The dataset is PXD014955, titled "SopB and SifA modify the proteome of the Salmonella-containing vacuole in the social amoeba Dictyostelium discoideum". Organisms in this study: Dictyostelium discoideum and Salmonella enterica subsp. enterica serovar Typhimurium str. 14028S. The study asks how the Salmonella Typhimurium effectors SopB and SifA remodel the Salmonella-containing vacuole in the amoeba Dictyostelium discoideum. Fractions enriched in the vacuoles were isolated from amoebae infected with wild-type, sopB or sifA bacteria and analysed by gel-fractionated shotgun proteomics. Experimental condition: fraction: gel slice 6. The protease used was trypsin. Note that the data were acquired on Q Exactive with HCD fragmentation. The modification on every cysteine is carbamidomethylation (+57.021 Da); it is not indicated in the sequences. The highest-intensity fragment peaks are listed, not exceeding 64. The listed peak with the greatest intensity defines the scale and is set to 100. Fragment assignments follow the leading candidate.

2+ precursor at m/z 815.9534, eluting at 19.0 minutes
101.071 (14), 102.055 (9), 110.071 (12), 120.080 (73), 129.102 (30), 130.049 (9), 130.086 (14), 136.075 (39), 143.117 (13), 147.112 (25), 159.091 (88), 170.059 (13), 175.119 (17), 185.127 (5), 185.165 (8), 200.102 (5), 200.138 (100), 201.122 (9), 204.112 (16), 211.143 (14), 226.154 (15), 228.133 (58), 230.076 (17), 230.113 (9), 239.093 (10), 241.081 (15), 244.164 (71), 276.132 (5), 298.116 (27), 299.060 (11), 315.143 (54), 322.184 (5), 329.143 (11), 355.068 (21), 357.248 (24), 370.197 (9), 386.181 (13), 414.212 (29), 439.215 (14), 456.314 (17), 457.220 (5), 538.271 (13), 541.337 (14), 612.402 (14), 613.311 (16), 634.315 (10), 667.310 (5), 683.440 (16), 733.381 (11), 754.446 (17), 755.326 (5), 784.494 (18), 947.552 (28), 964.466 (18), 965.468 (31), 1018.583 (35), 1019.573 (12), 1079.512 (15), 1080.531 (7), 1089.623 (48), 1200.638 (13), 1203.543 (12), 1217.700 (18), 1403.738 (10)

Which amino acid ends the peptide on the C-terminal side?
Lysine, symbol K.

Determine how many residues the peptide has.
Peptide length = 15 residues.

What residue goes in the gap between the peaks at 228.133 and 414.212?
Observed 186.079, residue mass 186.079, matched to tryptophan (W).

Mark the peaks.
147.112: y1
244.164: y2
357.248: y3
456.314: y4
612.402: y6
683.440: y7
784.494: y8
947.552: y9
1018.583: y10
1089.623: y11
1217.700: y12
228.133: b2
414.212: b3
613.311: b5
129.102: y1-18
130.086: y1-17
226.154: y2-18
1200.638: y12-17
667.310: b6-17
200.138: a2
200.102: internal QA
211.143: internal LP
230.113: internal TAG
315.143: internal WQ
386.181: internal WQA
457.220: internal WQAA
101.071: imm. Q
136.075: imm. Y
159.091: imm. W

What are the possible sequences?
1) NIWQAAYTAGVVLPK | 99%

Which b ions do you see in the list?
b2, b3 and b5.

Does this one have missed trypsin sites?
No.